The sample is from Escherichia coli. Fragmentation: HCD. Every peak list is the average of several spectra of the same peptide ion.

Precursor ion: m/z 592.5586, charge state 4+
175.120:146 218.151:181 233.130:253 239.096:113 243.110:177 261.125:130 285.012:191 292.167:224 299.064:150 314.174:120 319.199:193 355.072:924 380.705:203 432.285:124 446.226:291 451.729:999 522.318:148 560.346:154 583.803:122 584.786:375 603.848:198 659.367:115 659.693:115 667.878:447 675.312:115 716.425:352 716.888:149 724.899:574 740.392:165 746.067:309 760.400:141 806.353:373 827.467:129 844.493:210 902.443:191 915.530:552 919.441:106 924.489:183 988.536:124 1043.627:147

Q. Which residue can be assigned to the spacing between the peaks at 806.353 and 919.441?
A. The observed gap, 113.088, agrees with the residue mass of leucine or isoleucine (L/I), 113.084.

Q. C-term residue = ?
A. Lysine (K).

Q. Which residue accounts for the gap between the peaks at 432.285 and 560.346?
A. Subtraction gives 128.061, which matches the residue mass of glutamine (Q) (128.059).

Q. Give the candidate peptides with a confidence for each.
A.
#1 MPYKGDNINGAYKAQGVQLTAK [confident, 99%]

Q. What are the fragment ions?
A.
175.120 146 n/a
218.151 181 y2
233.130 253 internal PY-28
239.096 113 n/a
243.110 177 internal NGA
261.125 130 internal PY
285.012 191 n/a
292.167 224 internal YK
299.064 150 n/a
314.174 120 n/a
319.199 193 y3
355.072 924 n/a
380.705 203 n/a
432.285 124 y4
446.226 291 n/a
451.729 999 n/a
522.318 148 y10(2+)
560.346 154 y5
583.803 122 n/a
584.786 375 n/a
603.848 198 y11(2+)
659.367 115 n/a
659.693 115 n/a
667.878 447 y13(2+)
675.312 115 internal PYKGDN
716.425 352 n/a
716.888 149 n/a
724.899 574 y14(2+)
740.392 165 n/a
746.067 309 y21(3+)
760.400 141 n/a
806.353 373 b7
827.467 129 y8-17
844.493 210 y8
902.443 191 n/a
915.530 552 y9
919.441 106 b8
924.489 183 y18(2+)
988.536 124 y19(2+)
1043.627 147 y10

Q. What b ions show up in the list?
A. b7 and b8.